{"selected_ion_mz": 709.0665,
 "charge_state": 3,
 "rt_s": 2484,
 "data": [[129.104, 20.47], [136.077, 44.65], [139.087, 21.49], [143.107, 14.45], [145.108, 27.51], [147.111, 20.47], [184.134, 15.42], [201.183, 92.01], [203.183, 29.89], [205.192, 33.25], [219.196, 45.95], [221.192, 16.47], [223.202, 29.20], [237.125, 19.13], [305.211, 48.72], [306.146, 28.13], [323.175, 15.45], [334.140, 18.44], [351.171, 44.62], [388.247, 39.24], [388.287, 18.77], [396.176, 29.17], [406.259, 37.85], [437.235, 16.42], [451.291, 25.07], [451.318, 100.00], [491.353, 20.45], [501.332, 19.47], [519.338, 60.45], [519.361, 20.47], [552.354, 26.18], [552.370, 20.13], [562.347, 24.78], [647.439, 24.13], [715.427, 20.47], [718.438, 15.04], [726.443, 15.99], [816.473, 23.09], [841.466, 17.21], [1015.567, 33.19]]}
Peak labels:
imm. Y 136.077
cleaved tag 305.211
b1 406.259
y1 451.318
a2 491.353
b2-H2O 501.332
b2 519.338
y2 552.370
y3 715.427
y4 816.473
b7 1015.567
What it could be:
- [iTRAQ8plex]-TIPIDGNFFTYTK[iTRAQ8plex] (prob. 0.90)
Modified residues: an iTRAQ 8-plex tag on the N-terminus and an iTRAQ 8-plex tag on K13 | Molecular formula: C86[13C]14H153N21[15N]2O27 | Precursor mass error: +2.8 ppm

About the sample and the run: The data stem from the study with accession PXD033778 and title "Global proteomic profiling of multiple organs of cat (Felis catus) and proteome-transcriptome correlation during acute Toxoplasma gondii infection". The sample under study is from Felis catus. Sample details: time: 7 days post-infection. Protease: trypsin. Spectra were acquired on TripleTOF 5600.